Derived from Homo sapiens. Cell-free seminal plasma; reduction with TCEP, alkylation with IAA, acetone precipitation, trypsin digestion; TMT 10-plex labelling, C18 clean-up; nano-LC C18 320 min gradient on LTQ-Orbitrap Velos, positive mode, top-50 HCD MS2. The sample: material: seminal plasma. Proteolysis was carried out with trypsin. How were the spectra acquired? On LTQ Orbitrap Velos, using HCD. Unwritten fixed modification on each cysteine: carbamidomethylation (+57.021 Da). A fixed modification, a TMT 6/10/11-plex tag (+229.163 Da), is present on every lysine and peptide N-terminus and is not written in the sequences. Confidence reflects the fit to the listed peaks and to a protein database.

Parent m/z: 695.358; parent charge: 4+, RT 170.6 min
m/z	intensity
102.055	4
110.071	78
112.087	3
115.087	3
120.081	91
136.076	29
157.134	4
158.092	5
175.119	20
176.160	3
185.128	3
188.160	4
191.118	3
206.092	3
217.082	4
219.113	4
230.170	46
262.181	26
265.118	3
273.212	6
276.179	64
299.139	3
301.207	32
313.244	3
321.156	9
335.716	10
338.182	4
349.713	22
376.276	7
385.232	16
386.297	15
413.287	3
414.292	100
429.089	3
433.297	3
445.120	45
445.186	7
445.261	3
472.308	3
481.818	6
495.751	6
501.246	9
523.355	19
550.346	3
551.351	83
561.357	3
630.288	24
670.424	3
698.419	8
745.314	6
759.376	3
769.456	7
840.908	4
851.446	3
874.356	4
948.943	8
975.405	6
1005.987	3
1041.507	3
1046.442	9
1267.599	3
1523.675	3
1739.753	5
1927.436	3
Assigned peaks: 175.119 = y1 +R, 338.182 = y2 +Y, 501.246 = y3 +Y, 630.288 = y4 +E, 745.314 = y5 +D, 874.356 = y6 +E, 975.405 = y7 +T, 1046.442 = y8 +A, 759.376 = y10++ +NK, 840.908 = y11++ +Y, 948.943 = y13++ +SE, 301.207 = b1 +A, 414.292 = b2 +L, 551.351 = b3 +H, 276.179 = b3++, 698.419 = b4 +F, 349.713 = b4++, 769.456 = b5 +A, 385.232 = b5++, 158.092 = y1-NH3, 321.156 = y2-NH3, 273.212 = a1, 386.297 = a2, 523.355 = a3, 670.424 = a4, 157.134 = AI-CO internal, 185.128 = AI internal, 191.118 = FA-CO internal, 217.082 = SE internal, 219.113 = FA internal, 472.308 = NK internal, 102.055 = immonium E, 110.071 = immonium H, 112.087 = immonium R-NH3, 120.081 = immonium F, 136.076 = immonium Y, 230.170 = cleaved tag
Possible sequences:
#1 ALHFAISEYNKATEDEYYR [0.99]
Modifications: only the fixed ones
Calculated mass: 2777.4066 Da
Order not fixed by the main ion series: S7-E8, N10-K11